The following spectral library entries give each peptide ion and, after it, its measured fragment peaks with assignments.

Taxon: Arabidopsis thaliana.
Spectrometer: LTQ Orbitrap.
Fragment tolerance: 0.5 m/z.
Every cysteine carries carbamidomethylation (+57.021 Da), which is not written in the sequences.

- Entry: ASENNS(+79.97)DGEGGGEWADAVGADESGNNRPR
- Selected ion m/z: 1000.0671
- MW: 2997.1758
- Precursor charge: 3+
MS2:
967.7 [100] (prec-H3PO4³⁺), 962.2 [72], 968.4 [61], 587.0 [53] (y11²⁺),
952.1 [44], 980.5 [26], 956.0 [26], 858.6 [25],
672.0 [24] (y13²⁺), 1008.3 [23] (y20²⁺), 1101.2 [23] (y22²⁺), 950.9 [23] (y18²⁺),
636.7 [20] (y12²⁺), 1102.1 [20], 961.5 [19], 729.6 [18] (y14²⁺),
765.1 [16] (y15²⁺), 1250.5 [15], 956.8 [13], 1194.4 [13],
858.0 [12] (y16²⁺), 1193.4 [12] (y24-H3PO4²⁺), 979.6 [12] (y19²⁺), 983.6 [12],
903.4 [11], 465.4 [11] (y8²⁺), 1158.7 [11] (y23²⁺), 871.8 [10],
672.7 [10] (y20³⁺), 587.7 [10], 982.7 [9], 1159.3 [9],
926.5 [9], 1356.5 [9] (y26²⁺), 962.8 [9], 942.3 [9],
1009.1 [8], 987.1 [8], 456.5 [8], 1307.3 [8] (y26-H3PO4²⁺),
1242.1 [7] (y24²⁺), 981.6 [7], 947.5 [7] (y27³⁺), 886.7 [7],
765.7 [7], 943.3 [6], 989.6 [6], 1233.3 [6],
866.9 [6], 1242.8 [6], 922.6 [6] (y17²⁺), 949.9 [6],
780.9 [6], 1809.6 [6] (b18-NH3), 970.1 [6], 948.2 [6],
637.3 [6], 466.1 [6], 523.6 [5], 960.7 [5],
523.0 [5] (y9²⁺), 904.9 [5] (b18-H2O²⁺), 984.2 [5] (b9), 985.4 [5]
Probability correct: 0.95